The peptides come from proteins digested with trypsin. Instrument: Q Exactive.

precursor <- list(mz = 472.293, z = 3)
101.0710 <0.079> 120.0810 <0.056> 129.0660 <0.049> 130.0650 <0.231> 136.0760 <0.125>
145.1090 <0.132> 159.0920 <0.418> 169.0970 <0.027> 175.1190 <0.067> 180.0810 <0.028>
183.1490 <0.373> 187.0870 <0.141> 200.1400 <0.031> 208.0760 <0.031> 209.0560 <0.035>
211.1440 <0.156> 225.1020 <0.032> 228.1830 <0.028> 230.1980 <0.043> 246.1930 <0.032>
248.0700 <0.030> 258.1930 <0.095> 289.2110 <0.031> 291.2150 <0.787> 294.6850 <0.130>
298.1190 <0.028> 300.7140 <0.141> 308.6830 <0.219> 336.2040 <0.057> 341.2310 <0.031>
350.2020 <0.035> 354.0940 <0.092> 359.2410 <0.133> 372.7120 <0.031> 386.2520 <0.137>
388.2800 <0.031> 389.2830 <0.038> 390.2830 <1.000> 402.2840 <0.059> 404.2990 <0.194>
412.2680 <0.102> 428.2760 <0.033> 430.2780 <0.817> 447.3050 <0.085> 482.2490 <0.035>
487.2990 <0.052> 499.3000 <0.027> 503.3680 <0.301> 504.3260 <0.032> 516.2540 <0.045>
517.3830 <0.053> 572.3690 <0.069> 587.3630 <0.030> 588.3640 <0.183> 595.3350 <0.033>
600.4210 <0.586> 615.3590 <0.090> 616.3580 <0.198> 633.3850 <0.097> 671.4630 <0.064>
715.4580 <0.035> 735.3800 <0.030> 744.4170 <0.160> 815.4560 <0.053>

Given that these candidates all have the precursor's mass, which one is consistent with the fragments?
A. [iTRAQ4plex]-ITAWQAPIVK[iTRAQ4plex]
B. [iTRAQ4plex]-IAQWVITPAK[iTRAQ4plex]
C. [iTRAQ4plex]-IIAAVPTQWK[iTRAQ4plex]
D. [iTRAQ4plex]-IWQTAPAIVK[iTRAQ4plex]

The answer is [iTRAQ4plex]-ITAWQAPIVK[iTRAQ4plex], option A. Per candidate, the matched b and y ions number 12 for A, 2 for B, 2 for C and 6 for D.

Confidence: almost certain, 99%
Identified fragments: y1 at 291.22 | y2 at 390.28 | y3 at 503.37 | y4 at 600.42 | y4(2+) at 300.71 | y5 at 671.46 | b1 at 258.19 | b2 at 359.24 | b3 at 430.28 | b4 at 616.36 | b5 at 744.42 | b6 at 815.46 | b2-H2O at 341.23 | b3-H2O at 412.27 | a1 at 230.20 | a3 at 402.28 | a4 at 588.36 | internal AP at 169.10 | internal PI-CO at 183.15 | internal PI at 211.14 | imm(Q) at 101.07 | imm(W) at 159.09 | cleaved tag at 145.11